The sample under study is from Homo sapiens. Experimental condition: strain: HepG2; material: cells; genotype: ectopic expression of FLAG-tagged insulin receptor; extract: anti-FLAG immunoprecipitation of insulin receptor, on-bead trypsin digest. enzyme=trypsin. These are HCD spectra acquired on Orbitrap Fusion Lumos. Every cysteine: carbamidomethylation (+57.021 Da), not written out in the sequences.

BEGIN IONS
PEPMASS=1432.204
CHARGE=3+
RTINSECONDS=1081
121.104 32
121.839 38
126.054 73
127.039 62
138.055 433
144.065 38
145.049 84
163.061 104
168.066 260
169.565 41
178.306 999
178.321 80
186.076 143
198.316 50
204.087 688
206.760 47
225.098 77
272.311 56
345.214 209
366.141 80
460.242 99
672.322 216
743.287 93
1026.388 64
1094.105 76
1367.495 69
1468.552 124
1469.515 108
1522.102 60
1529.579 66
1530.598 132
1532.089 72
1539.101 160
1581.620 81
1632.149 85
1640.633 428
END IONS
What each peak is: none made
Possible sequences: not identified
Precursor neutral mass: 4293.590 Da